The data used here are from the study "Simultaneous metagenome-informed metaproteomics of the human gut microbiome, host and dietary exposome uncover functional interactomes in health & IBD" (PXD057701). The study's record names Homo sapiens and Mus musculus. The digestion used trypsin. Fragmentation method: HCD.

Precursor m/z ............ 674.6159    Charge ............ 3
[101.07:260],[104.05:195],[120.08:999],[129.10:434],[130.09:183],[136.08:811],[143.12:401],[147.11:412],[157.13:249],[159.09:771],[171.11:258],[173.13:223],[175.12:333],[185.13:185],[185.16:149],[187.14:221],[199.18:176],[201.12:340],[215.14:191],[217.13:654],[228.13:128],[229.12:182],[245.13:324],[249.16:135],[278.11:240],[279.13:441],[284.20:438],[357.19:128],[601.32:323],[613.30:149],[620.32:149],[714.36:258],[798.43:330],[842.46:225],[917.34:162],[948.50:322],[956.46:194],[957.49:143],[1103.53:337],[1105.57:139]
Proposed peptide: GLWMEC[Carbamidomethyl]VTQSTGMM[Oxidation]SC[Carbamidomethyl]K
Confidence in the match: 0.45
Lower-ranked matches: GLWMEC[Carbamidomethyl]VTQSTGM[Oxidation]MSC[Carbamidomethyl]K [0.40]
Protein match: Claudin-7 (Cldn7, Q9Z261) | Residues: 49-65 | Taxon: Mus musculus | Observed mass: 2020.826 Da
Fragment ions for the leading candidate: [(159.09, "imm. W"), (129.10, "y_1-H2O"), (147.11, "y_1"), (143.12, "a_2"), (101.07, "imm. Q"), (171.11, "b_2"), (104.05, "imm. M"), (130.09, "y_1-NH3"), (917.34, "y_8"), (357.19, "b_3")]